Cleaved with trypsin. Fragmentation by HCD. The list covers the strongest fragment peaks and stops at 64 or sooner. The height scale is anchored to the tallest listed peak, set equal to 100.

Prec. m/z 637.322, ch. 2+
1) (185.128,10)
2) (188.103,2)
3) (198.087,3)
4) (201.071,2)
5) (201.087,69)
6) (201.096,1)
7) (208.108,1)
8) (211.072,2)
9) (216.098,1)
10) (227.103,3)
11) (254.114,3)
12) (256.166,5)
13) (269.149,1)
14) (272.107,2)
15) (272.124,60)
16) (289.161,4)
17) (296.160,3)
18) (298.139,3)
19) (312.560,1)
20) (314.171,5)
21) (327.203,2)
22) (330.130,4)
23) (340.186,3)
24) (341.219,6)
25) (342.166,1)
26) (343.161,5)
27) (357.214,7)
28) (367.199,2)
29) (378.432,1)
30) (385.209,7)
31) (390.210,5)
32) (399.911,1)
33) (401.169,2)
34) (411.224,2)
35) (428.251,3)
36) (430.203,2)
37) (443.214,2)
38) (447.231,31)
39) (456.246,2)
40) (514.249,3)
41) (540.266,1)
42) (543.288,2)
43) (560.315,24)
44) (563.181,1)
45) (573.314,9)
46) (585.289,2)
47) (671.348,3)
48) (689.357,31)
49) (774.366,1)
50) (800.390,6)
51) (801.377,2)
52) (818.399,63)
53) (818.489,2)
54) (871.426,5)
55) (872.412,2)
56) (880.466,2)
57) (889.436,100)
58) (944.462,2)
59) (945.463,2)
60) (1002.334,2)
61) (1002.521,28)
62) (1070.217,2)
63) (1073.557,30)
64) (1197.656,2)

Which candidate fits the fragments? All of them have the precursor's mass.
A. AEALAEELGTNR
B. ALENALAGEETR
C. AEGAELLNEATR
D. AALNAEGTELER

Choose A, AEALAEELGTNR. Matched b and y ion counts: 14 for A, 2 for B, 2 for C and 1 for D.

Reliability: high, 99%
Labelled peaks:
AL internal: 185.13
TN-CO internal: 188.10
TN-H2O internal: 198.09
b2+: 201.09
TN internal: 216.10
b3-H2O+: 254.11
ALA internal: 256.17
b3+: 272.12
y2+: 289.16
EAL-H2O internal: 296.16
EAL internal: 314.17
AEE internal: 330.13
a4+: 357.21
b4-H2O+: 367.20
b4+: 385.21
y3+: 390.21
a5+: 428.25
y4-NH3+: 430.20
LAEE internal: 443.21
y4+: 447.23
b5+: 456.25
y5-NH3+: 543.29
y5+: 560.32
b6+: 585.29
y6-H2O+: 671.35
y6+: 689.36
y7-H2O+: 800.39
y7-NH3+: 801.38
y7+: 818.40
y8-H2O+: 871.43
y8-NH3+: 872.41
y8+: 889.44
y9+: 1002.52
y10+: 1073.56